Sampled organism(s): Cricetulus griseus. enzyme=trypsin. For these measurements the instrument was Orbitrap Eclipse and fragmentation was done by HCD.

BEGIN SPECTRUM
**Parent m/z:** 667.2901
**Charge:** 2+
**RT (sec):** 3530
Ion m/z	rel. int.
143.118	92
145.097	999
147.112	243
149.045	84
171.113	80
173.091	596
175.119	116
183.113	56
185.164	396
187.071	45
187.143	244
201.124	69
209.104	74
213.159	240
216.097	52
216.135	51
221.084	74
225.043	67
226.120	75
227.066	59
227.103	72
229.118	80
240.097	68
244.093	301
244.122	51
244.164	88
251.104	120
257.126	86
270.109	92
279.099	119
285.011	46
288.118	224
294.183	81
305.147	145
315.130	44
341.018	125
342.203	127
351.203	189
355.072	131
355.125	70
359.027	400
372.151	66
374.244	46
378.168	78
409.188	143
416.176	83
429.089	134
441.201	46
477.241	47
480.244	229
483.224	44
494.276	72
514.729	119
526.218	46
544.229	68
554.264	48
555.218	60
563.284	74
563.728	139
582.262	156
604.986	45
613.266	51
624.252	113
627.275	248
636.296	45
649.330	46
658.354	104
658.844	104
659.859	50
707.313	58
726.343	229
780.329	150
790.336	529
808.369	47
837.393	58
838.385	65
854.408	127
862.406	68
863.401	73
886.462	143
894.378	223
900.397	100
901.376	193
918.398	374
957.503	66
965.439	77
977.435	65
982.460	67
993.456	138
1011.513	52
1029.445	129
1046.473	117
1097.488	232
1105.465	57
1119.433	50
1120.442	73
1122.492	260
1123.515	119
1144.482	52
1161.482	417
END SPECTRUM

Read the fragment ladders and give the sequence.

A precursor at m/z 667.2901 with charge 2+ means a neutral mass of 1332.566 Da.

The y-ion series, read from the C-terminus, with a start of 19.018 (water plus a proton):
y1 147.112: +128.094 = K
y2 294.183: +147.071 = F
y3 351.203: +57.020 = G
y4 480.244: +129.041 = E
y5 627.275: +147.031 = M(+15.99)
y6 790.336: +163.061 = Y
y7 918.398: +128.062 = Q
y8 1046.473: +128.075 = Q
y9 1161.482: +115.009 = D
Last y ion to MH+: 172.09 = a gap that fits A + T (order open)

b series (read from the N-terminus; start 1.007, a proton):
b2 173.091: +172.084 = a gap that fits A + T (order open)
b3 288.118: +115.027 = D
b4 416.176: +128.058 = Q
b5 544.229: +128.053 = Q

Combined: [172.084]DQQYM[Oxidation]EGFK. These steps give only the mass of each gap.

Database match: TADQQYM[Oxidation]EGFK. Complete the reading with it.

- TA: calculated 172.085, observed 172.084
The peptide's calculated mass is 1332.566 Da.

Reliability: firm
Matched peaks: a2 (145.097), y1 (147.112), b2 (173.091), b3-H2O (270.109), b3 (288.118), y2 (294.183), int ADQ (315.130), y3 (351.203), int DQQ (372.151), b4 (416.176), y4 (480.244), y8-H2O^2 (514.729), b5-H2O (526.218), b5 (544.229), y5-CH4SO (563.284), y5 (627.275), y6-CH4SO (726.343), y6 (790.336), y7-H2O (900.397), y7-NH3 (901.376), y7 (918.398), y8-CH4SO (982.460), y8-NH3 (1029.445), y8 (1046.473), y9-CH4SO (1097.488), y9 (1161.482)